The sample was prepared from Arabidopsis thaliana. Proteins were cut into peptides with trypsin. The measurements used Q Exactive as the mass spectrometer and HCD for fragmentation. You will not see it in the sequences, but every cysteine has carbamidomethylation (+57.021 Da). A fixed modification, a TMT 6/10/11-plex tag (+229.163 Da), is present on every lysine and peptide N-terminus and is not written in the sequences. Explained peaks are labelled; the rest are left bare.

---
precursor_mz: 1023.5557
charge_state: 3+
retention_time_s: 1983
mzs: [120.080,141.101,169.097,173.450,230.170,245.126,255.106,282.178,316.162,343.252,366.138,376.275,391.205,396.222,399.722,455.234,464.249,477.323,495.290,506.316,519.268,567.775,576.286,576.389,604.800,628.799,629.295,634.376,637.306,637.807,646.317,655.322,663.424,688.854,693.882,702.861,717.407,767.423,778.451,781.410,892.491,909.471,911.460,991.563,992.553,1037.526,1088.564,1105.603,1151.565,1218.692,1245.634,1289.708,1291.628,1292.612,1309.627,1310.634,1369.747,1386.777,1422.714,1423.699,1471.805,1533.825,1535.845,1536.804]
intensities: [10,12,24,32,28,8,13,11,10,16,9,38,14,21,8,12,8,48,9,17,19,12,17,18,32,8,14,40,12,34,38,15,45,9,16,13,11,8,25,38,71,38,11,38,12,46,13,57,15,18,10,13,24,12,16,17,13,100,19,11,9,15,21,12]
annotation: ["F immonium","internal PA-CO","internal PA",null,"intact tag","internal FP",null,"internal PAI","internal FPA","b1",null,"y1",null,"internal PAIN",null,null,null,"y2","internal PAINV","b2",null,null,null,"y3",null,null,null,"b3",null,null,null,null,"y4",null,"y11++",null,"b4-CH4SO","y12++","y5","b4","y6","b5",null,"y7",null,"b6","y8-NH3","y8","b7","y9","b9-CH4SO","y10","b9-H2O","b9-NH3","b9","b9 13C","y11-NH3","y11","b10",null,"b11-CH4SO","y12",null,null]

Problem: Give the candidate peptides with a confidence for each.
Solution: LYQM(ox)QQNGTLLFPAINVNDSVTK
Est. probability: 99%

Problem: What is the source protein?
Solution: Adenosylhomocysteinase 1 (SAHH1, O23255), residues 213 to 235; number of other genes with the same peptide: 2.

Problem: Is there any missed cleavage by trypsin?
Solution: No.